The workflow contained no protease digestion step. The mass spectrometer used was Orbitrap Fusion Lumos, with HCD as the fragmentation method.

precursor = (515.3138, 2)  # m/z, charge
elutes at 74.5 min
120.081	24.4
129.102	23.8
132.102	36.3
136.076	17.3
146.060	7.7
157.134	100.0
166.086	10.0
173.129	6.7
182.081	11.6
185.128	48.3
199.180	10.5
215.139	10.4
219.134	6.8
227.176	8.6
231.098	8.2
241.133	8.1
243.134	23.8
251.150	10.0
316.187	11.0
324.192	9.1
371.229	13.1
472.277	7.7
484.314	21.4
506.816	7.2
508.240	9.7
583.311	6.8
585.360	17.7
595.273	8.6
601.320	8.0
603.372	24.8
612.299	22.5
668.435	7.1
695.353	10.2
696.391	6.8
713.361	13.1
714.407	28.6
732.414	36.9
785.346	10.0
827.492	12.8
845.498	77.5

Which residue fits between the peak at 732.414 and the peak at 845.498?
The residue mass of leucine or isoleucine (L/I) is 113.084, which matches the gap of 113.084.

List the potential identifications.
ALLEKLTEL, secure, 99%

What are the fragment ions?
{"y1 +L": 132.102, "y5": 603.372, "y6 +E": 732.414, "y7 +L": 845.498, "b2 +AL": 185.128, "b6": 668.435, "y2-H2O": 243.134, "y5-H2O": 585.360, "y6-H2O": 714.407, "y7-H2O": 827.492, "a2": 157.134, "LL-CO internal": 199.180, "LT internal": 215.139, "LL internal": 227.176, "TE internal": 231.098, "LEK internal": 371.229, "EKLT internal": 472.277, "LLEK internal": 484.314}

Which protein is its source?
DnaJ homolog subfamily C member 13 (DNAJC13, O75165), residues 2005 to 2013.

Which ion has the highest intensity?
The peak at m/z 157.134 comes from a2, that is, the first 2 residues (AL), charge 1+, minus CO.

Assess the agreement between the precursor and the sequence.
By calculation the m/z is 515.3132, which means an error of +1.2 ppm.

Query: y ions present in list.
y1, y5, y6 and y7.